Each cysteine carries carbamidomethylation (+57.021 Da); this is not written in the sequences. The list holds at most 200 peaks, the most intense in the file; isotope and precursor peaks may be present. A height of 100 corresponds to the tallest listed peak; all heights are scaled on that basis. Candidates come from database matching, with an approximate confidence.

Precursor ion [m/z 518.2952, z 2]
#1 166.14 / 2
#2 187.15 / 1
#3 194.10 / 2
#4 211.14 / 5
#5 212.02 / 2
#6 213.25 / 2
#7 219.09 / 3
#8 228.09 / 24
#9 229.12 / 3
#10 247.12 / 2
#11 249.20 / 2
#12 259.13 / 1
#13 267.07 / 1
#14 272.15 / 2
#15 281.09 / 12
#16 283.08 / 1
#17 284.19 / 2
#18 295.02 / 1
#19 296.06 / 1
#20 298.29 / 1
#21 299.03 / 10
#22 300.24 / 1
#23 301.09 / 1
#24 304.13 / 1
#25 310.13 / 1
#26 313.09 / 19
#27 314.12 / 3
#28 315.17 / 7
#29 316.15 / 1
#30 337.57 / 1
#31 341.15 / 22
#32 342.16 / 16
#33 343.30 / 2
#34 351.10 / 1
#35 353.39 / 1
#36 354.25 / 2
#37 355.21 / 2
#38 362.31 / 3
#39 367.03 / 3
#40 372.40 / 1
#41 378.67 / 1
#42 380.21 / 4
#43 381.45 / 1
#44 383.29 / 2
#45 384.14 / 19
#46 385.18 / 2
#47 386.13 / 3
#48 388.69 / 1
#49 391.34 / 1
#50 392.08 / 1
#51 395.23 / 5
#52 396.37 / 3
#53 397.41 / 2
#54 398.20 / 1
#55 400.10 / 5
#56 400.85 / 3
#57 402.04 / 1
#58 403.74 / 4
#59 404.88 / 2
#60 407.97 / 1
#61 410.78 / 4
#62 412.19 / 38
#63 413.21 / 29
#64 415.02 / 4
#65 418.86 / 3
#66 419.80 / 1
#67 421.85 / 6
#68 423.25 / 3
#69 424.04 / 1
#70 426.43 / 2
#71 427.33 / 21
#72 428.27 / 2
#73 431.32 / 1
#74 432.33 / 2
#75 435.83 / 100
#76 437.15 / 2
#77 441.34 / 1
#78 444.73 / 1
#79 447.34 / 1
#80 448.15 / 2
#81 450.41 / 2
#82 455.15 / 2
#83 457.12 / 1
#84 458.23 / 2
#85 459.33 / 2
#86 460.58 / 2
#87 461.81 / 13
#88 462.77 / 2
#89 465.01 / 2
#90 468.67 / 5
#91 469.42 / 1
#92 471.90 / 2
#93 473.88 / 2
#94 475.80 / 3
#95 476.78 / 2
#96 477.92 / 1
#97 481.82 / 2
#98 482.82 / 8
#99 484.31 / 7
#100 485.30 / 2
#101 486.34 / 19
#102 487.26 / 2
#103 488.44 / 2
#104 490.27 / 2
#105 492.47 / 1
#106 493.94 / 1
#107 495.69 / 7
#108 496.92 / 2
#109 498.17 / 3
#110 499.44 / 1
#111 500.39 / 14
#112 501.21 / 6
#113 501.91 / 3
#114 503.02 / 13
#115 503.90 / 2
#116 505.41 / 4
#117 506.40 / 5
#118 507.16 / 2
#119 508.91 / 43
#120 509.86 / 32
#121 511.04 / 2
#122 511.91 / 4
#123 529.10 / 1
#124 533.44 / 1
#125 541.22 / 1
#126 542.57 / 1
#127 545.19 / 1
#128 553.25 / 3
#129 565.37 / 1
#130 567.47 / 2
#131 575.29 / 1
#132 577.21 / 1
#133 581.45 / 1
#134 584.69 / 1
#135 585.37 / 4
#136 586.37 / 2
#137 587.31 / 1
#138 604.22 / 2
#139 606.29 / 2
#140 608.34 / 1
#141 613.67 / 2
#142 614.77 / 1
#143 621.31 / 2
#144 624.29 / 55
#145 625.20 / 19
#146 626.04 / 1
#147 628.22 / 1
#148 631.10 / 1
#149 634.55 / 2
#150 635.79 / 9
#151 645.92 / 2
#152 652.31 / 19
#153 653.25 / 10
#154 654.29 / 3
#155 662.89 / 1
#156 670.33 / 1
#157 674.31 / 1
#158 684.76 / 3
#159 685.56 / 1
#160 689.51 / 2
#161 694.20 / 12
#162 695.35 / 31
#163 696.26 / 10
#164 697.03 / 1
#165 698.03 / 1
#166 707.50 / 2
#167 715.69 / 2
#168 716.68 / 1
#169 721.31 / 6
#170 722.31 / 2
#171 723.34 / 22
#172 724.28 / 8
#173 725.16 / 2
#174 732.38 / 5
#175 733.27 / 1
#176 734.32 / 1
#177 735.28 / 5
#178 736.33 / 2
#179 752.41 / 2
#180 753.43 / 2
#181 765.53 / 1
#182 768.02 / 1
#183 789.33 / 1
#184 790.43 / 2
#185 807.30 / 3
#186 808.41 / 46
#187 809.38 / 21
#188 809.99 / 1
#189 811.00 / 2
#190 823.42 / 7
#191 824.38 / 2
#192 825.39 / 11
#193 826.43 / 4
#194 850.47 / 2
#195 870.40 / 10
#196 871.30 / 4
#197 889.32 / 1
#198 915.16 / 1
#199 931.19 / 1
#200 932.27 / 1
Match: VQLAPPDPAK
ID confidence: 99%
Modifications: none
Error: -0.2 ppm
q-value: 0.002
Protein: Non-specific serine/threonine protein kinase (CHLRE_02g088750v5, A0A2K3E138)
Residues: 2805-2814
Residues the ladder does not order: V1-Q2, P5-D7, P8-K10
Peak assignments:
| m/z | ion |
|---|---|
| 211.14 | b2-NH3 |
| 228.09 | b2 |
| 313.09 | a3 or y6^2 |
| 315.17 | y3 |
| 341.15 | b3 |
| 384.14 | a4 |
| 395.23 | b4-NH3 |
| 412.19 | b4 |
| 508.91 | precursor-H2O^2 |
| 624.29 | y6 |
| 625.20 | y6 13C |
| 695.35 | y7 |
| 696.26 | y7 13C |
| 721.31 | b7 |
| 722.31 | b7 13C |
| 808.41 | y8 |
| 809.38 | y8 13C |

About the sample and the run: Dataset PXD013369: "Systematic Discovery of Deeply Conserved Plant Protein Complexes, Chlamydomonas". The sample was obtained from Chlamydomonas reinhardtii. Experimental condition: run type: fraction series; strain: UTEX 2337 (cell wall-less); material: whole cells; extract: nuclear extract (CelLytic PN kit); method: size exclusion fractionation (BioSep-SEC-s4000), Orbitrap Fusion; fraction: 14. Digestion protease: trypsin. Fragment masses are of low resolution, good to about 0.5 m/z.